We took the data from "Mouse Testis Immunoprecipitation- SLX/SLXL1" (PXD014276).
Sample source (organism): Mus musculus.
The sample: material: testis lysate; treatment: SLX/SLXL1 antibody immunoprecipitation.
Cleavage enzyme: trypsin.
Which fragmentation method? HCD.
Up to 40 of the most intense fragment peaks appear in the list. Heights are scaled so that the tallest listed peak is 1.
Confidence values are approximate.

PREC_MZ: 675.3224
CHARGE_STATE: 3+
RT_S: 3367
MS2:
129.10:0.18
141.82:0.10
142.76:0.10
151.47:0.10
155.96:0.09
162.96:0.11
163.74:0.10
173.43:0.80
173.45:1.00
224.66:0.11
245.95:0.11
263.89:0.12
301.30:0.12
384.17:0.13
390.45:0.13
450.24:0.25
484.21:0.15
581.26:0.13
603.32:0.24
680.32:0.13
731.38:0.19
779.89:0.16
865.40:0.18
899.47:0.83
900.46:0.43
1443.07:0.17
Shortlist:
#1 (-17.03)-QKEDPVANMEPAQGENKR [0.90]
PTMs: cyclisation to pyroglutamate on the N-terminus; Molecular formula: C83H134N26O31S; Calculated mass: 2022.9429 Da; Precursor error: +1.2 ppm; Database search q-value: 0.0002; Precursor neutral mass: 2022.945 Da; Residues whose order the peaks leave open: Q1-D4, A7-N8, M9-E10, P11-A12, G14-R18
Assigned peaks: 603.32 = y5, 731.38 = y6, 899.47 = y8, 450.24 = y8 2+, 484.21 = b4, 581.26 = b5, 680.32 = b6, 865.40 = b8